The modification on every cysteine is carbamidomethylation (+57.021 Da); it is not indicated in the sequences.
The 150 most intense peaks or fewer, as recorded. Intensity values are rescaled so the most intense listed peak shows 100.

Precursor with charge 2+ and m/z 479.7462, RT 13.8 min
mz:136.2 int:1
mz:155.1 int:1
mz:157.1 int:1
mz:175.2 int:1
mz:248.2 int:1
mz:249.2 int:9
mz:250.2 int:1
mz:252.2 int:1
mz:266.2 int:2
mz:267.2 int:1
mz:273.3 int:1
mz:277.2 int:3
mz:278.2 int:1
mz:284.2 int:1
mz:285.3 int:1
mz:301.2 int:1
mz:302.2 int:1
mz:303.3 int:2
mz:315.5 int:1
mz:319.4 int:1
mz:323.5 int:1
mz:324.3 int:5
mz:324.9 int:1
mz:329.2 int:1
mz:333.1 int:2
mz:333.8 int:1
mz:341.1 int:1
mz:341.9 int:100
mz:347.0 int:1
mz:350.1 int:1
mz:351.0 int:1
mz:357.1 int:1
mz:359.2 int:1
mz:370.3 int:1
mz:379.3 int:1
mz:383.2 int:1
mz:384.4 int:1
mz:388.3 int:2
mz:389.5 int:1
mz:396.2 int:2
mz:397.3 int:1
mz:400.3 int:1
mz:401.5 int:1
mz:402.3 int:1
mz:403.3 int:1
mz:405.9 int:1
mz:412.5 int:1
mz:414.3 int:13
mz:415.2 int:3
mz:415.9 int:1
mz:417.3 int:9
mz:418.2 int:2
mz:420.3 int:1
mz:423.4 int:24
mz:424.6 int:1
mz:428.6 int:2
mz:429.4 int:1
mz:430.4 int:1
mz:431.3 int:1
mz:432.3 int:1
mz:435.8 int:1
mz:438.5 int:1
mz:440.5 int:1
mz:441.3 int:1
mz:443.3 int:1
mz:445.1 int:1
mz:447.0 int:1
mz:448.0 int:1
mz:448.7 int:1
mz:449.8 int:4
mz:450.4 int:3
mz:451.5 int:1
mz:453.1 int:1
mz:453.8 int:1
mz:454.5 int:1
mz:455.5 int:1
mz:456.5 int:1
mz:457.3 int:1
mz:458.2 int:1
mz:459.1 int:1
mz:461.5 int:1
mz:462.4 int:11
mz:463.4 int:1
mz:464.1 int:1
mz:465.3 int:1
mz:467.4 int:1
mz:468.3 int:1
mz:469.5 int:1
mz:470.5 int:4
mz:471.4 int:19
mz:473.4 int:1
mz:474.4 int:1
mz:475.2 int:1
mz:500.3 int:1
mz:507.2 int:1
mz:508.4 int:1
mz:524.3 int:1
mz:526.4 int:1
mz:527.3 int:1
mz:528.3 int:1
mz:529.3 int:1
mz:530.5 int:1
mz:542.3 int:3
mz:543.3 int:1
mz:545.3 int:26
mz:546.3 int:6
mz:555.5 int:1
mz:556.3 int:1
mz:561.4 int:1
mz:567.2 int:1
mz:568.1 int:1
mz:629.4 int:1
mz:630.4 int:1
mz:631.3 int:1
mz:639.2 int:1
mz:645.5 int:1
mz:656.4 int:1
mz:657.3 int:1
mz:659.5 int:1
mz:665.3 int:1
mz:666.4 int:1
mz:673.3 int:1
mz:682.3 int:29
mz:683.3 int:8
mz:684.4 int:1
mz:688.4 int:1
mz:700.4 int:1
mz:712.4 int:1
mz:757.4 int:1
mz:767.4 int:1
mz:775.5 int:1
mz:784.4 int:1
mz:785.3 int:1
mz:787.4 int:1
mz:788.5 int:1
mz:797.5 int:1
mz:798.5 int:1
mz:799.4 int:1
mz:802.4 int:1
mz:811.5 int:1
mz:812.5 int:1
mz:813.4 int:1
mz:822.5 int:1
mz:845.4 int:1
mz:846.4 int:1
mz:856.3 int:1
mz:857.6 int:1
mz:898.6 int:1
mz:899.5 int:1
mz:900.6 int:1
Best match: IYHQNQR
Match probability: 0.99
Molecular formula: C41H63N15O12
Mass error: -0.2 ppm
Intensity explained: 70%
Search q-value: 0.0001
Precursor neutral mass: 957.478 Da
Order not shown by the fragments: N5-R7
Labelled peaks:
- 249.2: a2
- 277.2: b2
- 341.9: y5++
- 396.2: b3-H2O
- 397.3: b3-H2O 13C
- 414.3: b3
- 415.2: b3 13C
- 417.3: y3
- 418.2: y3 13C
- 423.4: y6++
- 542.3: b4
- 543.3: b4 13C
- 545.3: y4
- 546.3: y4 13C
- 682.3: y5
- 683.3: y5 13C

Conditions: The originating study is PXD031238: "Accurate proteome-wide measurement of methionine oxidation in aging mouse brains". Sample: Mus musculus. Digest: trypsin. Run on Orbitrap Fusion Lumos, fragmented with CID. Fragment tolerance: 0.5 m/z.